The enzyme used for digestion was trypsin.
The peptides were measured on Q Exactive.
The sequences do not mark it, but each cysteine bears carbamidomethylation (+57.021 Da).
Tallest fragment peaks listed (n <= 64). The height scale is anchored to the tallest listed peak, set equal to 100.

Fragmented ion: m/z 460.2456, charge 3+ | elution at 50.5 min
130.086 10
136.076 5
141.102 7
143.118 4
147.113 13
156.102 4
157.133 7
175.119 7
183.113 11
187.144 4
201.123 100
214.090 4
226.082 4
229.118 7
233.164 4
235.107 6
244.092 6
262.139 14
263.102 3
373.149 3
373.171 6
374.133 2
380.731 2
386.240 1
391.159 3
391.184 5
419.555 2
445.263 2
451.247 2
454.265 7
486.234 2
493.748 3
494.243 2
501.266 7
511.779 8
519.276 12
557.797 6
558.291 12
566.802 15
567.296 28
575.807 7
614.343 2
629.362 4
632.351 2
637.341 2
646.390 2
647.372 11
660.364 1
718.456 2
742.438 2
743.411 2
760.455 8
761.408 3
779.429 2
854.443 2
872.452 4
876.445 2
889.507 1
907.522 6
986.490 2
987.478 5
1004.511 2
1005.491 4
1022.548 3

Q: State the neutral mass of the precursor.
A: M = (m/z − 1.00728) × 3 = 1377.715 Da.

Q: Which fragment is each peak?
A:
- y1+ +K, 147.113
- y2+ +N(+0.98), 262.139
- y3+ +E, 391.184
- y4+ +K, 519.276
- y5+ +K, 647.372
- y6+ +L, 760.455
- y6++, 380.731
- y7+ +F, 907.522
- y7++, 454.265
- y8+ +N(+0.98), 1022.548
- y8++, 511.779
- y9++ +Q, 575.807
- y10++ +L, 632.351
- b2+ +DL, 229.118
- y1-NH3+, 130.086
- y3-H2O+, 373.171
- y4-H2O+, 501.266
- y5-H2O+, 629.362
- y6-H2O+, 742.438
- y7-H2O+, 889.507
- y7-H2O++, 445.263
- y9-H2O++, 566.802
- y9-NH3++, 567.296
- a2+, 201.123
- internal N(+0.98)F-CO, 235.107
- internal QN(+0.98), 244.092
- internal N(+0.98)F, 263.102
- internal KKE, 386.240
- internal QN(+0.98)F, 391.159

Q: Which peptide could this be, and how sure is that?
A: DLQN(+0.98)FLKKEN(+0.98)K
Confidence: 98%